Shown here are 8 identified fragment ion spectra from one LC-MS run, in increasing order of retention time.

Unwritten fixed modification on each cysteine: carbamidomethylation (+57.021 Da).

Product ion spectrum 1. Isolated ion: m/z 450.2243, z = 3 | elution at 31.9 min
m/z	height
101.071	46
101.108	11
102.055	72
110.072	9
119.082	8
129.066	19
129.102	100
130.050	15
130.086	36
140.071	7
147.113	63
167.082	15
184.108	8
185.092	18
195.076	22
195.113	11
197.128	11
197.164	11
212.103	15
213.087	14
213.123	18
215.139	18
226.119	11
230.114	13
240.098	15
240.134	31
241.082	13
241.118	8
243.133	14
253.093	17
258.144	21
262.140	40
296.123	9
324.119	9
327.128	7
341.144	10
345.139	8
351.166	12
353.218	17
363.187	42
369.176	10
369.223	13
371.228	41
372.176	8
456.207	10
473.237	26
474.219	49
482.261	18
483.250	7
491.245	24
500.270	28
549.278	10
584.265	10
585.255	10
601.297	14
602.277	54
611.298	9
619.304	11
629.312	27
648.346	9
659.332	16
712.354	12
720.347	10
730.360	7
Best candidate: KEIEETQQTDK - 99%
Annotated peaks:
Q immonium 101.071
a1 101.108
E immonium 102.055
y1-H2O 129.102
y1-NH3 130.086
y1 147.113
int. TQ-H2O 212.103
int. EI-CO 215.139
int. TQ 230.114
b2-H2O 240.134
b2-NH3 241.118
int. EI 243.133
b2 258.144
y2 262.140
int. QTD-H2O 327.128
int. QTD 345.139
b3-H2O 353.218
y3 363.187
b3 371.228
int. EIE 372.176
y4-H2O 473.237
y4-NH3 474.219
b4-H2O 482.261
y4 491.245
b4 500.270
y5-H2O 601.297
y5-NH3 602.277
b5-H2O 611.298
y5 619.304
b5 629.312
b6-H2O 712.354
y6 720.347
b6 730.360

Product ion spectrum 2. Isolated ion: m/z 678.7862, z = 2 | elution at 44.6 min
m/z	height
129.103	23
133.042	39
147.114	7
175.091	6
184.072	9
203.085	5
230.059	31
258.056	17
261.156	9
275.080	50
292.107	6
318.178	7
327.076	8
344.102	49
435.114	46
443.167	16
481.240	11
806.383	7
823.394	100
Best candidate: CNCVPSGTYGNK - 99%
Annotated peaks:
y1-H2O 129.103
a1 133.042
y1 147.114
b2-NH3 258.056
y2 261.156
b2 275.080
y3 318.178
b3 435.114
y4 481.240
y8-NH3 806.383
y8 823.394

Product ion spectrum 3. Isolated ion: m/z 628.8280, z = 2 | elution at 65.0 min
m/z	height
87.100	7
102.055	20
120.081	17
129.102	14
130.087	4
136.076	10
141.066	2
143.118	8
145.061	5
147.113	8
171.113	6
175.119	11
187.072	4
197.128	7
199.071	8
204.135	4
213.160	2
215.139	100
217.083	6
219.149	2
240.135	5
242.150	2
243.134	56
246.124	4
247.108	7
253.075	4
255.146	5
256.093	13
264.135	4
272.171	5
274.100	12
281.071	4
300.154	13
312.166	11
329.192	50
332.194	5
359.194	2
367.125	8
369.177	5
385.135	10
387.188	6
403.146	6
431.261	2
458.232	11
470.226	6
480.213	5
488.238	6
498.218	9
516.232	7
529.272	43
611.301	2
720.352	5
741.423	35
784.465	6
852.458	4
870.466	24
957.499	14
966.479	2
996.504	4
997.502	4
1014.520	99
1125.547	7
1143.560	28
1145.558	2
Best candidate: IEGSEIVAEGPR - 99%
Annotated peaks:
E immonium 102.055
int. VA-CO 143.118
int. GS 145.061
int. VA 171.113
y1 175.119
int. EG 187.072
int. SE-H2O 199.071
int. IV 213.160
a2 215.139
int. SE 217.083
b2 243.134
y2-NH3 255.146
y2 272.171
b3 300.154
y3-NH3 312.166
y3 329.192
a4 359.194
b4-H2O 369.177
b4 387.188
int. EGSE 403.146
y4 458.232
a5 488.238
b5-H2O 498.218
b5 516.232
y5 529.272
b6-H2O 611.301
y7 741.423
y8-H2O 852.458
y8 870.466
y9 957.499
y10-H2O 996.504
y10-NH3 997.502
y10 1014.520
y11-H2O 1125.547
y11 1143.560

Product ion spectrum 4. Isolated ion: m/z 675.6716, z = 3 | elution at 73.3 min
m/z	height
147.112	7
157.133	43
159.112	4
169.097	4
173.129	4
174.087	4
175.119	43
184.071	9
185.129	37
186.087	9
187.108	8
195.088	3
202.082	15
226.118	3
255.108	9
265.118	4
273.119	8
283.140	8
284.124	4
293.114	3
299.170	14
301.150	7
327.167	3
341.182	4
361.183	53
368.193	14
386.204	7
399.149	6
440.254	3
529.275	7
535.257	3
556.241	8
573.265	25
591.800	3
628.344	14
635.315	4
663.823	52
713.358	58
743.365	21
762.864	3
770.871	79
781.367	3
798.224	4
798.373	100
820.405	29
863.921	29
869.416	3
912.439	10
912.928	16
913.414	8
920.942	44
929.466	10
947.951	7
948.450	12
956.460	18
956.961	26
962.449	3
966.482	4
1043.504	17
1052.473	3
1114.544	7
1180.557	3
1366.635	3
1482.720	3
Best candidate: LANSVDVGSLRDPQPDADR - 99%
Annotated peaks:
a2 157.133
int. SV-CO 159.112
int. SV-H2O 169.097
int. NS-CO 174.087
y1 175.119
int. NS-H2O 184.071
b2 185.129
int. AN 186.087
int. SV 187.108
int. NS 202.082
int. PQ 226.118
y2-NH3 273.119
int. NSV-H2O 283.140
int. PDA 284.124
b3 299.170
int. NSV 301.150
y3 361.183
b4-H2O 368.193
b4 386.204
int. PDAD 399.149
y9²⁺ 535.257
y5-NH3 556.241
y5 573.265
y10²⁺ 591.800
y11²⁺ 635.315
y12²⁺ 663.823
y13²⁺ 713.358
y14²⁺ 770.871
y7 798.373
y15²⁺ 820.405
y16²⁺ 863.921
y17-NH3²⁺ 912.439
y17²⁺ 920.942
y18-NH3²⁺ 947.951
y18-NH3²⁺ iso1 948.450
y18²⁺ 956.460
y18²⁺ iso1 956.961
y9-NH3 1052.473

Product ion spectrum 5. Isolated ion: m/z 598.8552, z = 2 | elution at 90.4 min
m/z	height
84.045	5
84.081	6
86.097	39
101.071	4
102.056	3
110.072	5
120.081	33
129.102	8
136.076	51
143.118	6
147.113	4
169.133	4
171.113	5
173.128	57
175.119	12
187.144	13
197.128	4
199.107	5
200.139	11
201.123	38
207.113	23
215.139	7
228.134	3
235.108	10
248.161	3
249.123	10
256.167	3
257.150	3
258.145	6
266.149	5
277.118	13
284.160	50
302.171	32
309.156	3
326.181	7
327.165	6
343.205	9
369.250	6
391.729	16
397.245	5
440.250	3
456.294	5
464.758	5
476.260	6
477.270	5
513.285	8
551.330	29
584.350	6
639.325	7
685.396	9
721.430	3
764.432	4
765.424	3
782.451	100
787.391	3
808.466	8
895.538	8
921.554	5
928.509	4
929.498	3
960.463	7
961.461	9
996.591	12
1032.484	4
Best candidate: SLTLPTQLPAR - 99%
Annotated peaks:
Q-NH3 immonium 84.045
L/I immonium 86.097
Q immonium 101.071
int. PT-CO 171.113
a2 173.128
y1 175.119
int. LT-CO 187.144
int. LT-H2O 197.128
int. PT 199.107
b2 201.123
int. LT 215.139
b3-H2O 284.160
b3 302.171
int. PTQ-H2O 309.156
y3-NH3 326.181
int. PTQ 327.165
y3 343.205
y7²⁺ 391.729
b4-H2O 397.245
int. LPTQ 440.250
y4 456.294
y5 584.350
y6 685.396
y7-H2O 764.432
y7-NH3 765.424
y7 782.451
y8 895.538
y9 996.591

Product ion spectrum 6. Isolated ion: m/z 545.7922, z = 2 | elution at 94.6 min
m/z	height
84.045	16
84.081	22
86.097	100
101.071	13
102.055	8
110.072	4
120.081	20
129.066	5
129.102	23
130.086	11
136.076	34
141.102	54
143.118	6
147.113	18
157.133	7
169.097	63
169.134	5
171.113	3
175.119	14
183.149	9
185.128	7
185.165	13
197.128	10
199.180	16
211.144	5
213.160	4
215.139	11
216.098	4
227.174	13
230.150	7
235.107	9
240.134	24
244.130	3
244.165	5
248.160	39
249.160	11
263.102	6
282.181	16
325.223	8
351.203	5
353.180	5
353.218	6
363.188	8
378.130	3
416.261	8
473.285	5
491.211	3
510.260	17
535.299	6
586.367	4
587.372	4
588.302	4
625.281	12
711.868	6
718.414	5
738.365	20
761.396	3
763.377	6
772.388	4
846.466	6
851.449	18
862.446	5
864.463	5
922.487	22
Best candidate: APALLDFDTK - 99%
Annotated peaks:
K-NH3 immonium 84.081
L/I immonium 86.097
F immonium 120.081
y1-H2O 129.102
y1-NH3 130.086
a2 141.102
y1 147.113
int. AL-CO 157.133
b2 169.097
int. AL 185.128
int. LL-CO 199.180
int. LL 227.174
y2-H2O 230.150
int. DF-CO 235.107
b3 240.134
y2 248.160
int. DF 263.102
int. PAL 282.181
a4 325.223
b4 353.218
y3 363.188
int. DFD 378.130
int. LDFD 491.211
y4 510.260
y5 625.281
y6 738.365
y7 851.449
y8 922.487

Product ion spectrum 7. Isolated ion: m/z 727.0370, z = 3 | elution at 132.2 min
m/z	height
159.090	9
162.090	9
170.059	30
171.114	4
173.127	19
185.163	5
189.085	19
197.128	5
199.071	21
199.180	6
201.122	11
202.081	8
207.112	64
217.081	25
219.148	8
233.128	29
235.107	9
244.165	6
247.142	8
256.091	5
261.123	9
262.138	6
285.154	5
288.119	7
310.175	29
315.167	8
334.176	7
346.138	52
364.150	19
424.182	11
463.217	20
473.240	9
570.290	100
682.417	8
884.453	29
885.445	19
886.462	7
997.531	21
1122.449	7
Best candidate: DTFVFSIDGTVLSNIPYYK - 90%
Annotated peaks:
int. SI-CO 173.127
a2 189.085
b2-H2O 199.071
int. SI 201.122
int. SN 202.081
int. FS-CO 207.112
b2 217.081
int. FV-CO 219.148
int. PY-CO 233.128
int. FS 235.107
int. FV 247.142
int. PY 261.123
y2 310.175
int. LSN 315.167
int. VFS 334.176
b3-H2O 346.138
b3 364.150
int. PYY 424.182
b4 463.217
y3 473.240
y4 570.290
y7 884.453
y8 997.531

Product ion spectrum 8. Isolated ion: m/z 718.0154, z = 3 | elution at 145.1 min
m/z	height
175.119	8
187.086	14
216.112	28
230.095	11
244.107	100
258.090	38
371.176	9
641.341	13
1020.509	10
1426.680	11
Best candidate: GWIPCLEFELEHGFVYR - 90%
Annotated peaks:
y1 175.119
a2 216.112
int. PC-CO 230.095
b2 244.107
int. PC 258.090
int. IPC 371.176
y5 641.341
y8 1020.509

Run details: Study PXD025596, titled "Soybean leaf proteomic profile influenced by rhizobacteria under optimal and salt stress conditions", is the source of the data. The sample originates from Glycine max. Conditions of this sample: material: leaf; setting: growth chamber, vermiculite; time: 28 days after planting. Digestion was done with trypsin. The instrument in this experiment was Q Exactive HF.